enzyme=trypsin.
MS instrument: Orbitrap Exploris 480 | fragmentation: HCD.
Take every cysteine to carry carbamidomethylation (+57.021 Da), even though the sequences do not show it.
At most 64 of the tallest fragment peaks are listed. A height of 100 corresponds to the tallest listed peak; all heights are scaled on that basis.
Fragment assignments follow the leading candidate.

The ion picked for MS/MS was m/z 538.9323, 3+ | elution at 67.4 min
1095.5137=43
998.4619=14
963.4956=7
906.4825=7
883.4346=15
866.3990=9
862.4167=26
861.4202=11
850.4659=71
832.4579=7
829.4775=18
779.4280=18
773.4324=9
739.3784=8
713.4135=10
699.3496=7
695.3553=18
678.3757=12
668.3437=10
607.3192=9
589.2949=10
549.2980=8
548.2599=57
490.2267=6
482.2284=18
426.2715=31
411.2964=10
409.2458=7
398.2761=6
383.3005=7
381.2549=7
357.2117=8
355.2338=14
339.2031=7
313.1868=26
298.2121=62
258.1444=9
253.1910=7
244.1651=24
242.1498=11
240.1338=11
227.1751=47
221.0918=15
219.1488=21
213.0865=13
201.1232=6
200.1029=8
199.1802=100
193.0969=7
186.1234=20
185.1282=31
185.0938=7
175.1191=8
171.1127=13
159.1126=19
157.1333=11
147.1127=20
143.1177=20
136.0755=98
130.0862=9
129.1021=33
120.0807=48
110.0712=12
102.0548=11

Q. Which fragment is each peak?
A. y1 +K = 147.1127; y5 = 668.3437; y6 +A = 739.3784; y8 +GS = 883.4346; y9 +D = 998.4619; y10 +P = 1095.5137; y10 2+ = 548.2599; b2 +YG = 221.0918; y1-H2O = 129.1021; y1-NH3 = 130.0862; y8-NH3 = 866.3990; a2 = 193.0969; int. GIS-H2O = 240.1338; int. GIS = 258.1444; int. GISV = 357.2117; immonium F = 120.0807; immonium Y = 136.0755

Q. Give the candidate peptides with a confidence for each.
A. YGISVPDGSAFDMKK
Estimated confidence: almost certain, 99%

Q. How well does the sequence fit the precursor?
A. The deviation from the calculated m/z of 538.9326 is -0.5 ppm.

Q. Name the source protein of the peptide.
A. Dihydrolipoyl dehydrogenase (lpd, A0A6N2QZU5, Bacteroides intestinalis), residues 67 to 81 (other genes whose proteins hold it: 1).

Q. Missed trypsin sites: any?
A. No cut occurred after K14, so the count is 1.